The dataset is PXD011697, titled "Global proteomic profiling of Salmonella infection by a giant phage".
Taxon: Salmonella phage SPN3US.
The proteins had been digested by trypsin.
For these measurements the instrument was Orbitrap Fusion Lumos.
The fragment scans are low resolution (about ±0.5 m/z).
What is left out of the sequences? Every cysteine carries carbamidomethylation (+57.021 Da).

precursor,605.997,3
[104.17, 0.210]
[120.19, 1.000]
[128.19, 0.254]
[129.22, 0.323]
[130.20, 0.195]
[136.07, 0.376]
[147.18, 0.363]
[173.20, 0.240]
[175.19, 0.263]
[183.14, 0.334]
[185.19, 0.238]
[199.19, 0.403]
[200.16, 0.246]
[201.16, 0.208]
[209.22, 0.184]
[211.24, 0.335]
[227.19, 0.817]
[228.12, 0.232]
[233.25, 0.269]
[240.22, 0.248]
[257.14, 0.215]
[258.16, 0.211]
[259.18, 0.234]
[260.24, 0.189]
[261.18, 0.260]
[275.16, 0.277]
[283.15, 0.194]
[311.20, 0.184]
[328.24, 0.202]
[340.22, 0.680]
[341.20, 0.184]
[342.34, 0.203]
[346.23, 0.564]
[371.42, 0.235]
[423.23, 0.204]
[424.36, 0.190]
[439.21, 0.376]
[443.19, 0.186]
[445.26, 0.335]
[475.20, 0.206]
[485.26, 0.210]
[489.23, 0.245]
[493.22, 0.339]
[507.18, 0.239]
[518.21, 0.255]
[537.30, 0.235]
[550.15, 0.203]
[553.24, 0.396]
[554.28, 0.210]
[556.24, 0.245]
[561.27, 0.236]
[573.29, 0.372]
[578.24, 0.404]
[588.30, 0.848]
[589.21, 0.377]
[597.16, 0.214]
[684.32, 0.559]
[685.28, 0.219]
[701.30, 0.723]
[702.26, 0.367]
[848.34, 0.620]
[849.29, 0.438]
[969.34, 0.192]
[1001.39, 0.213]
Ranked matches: {"[Acetyl]-IAIVNMGNLFQQVAQK": 0.90}
Elemental formula: C81H134N22O23S
Calculated mass: 1814.9713 Da
Backbone bonds with an ion: 12 of 15
Neutral mass: 1814.969 Da
Stretches of unproven order: I1-A2, G7-L9
Assignments:
[104.17, 0.210] (imm. M)
[120.19, 1.000] (imm. F)
[128.19, 0.254] (a1)
[129.22, 0.323] (unassigned)
[130.20, 0.195] (unassigned)
[136.07, 0.376] (unassigned)
[147.18, 0.363] (y1)
[173.20, 0.240] (unassigned)
[175.19, 0.263] (unassigned)
[183.14, 0.334] (unassigned)
[185.19, 0.238] (unassigned)
[199.19, 0.403] (a2)
[200.16, 0.246] (unassigned)
[201.16, 0.208] (unassigned)
[209.22, 0.184] (unassigned)
[211.24, 0.335] (unassigned)
[227.19, 0.817] (b2)
[228.12, 0.232] (unassigned)
[233.25, 0.269] (unassigned)
[240.22, 0.248] (unassigned)
[257.14, 0.215] (y2-H2O)
[258.16, 0.211] (unassigned)
[259.18, 0.234] (unassigned)
[260.24, 0.189] (unassigned)
[261.18, 0.260] (unassigned)
[275.16, 0.277] (y2)
[283.15, 0.194] (unassigned)
[311.20, 0.184] (unassigned)
[328.24, 0.202] (y3-H2O)
[340.22, 0.680] (b3)
[341.20, 0.184] (unassigned)
[342.34, 0.203] (unassigned)
[346.23, 0.564] (y3)
[371.42, 0.235] (unassigned)
[423.23, 0.204] (unassigned)
[424.36, 0.190] (unassigned)
[439.21, 0.376] (b4)
[443.19, 0.186] (unassigned)
[445.26, 0.335] (y4)
[475.20, 0.206] (unassigned)
[485.26, 0.210] (b9(2+))
[489.23, 0.245] (unassigned)
[493.22, 0.339] (unassigned)
[507.18, 0.239] (unassigned)
[518.21, 0.255] (unassigned)
[537.30, 0.235] (unassigned)
[550.15, 0.203] (unassigned)
[553.24, 0.396] (b5)
[554.28, 0.210] (unassigned)
[556.24, 0.245] (y5-NH3)
[561.27, 0.236] (unassigned)
[573.29, 0.372] (y5)
[578.24, 0.404] (unassigned)
[588.30, 0.848] (unassigned)
[589.21, 0.377] (unassigned)
[597.16, 0.214] (unassigned)
[684.32, 0.559] (b6)
[685.28, 0.219] (b6 13C)
[701.30, 0.723] (y6)
[702.26, 0.367] (y6 13C)
[848.34, 0.620] (y7)
[849.29, 0.438] (unassigned)
[969.34, 0.192] (unassigned)
[1001.39, 0.213] (unassigned)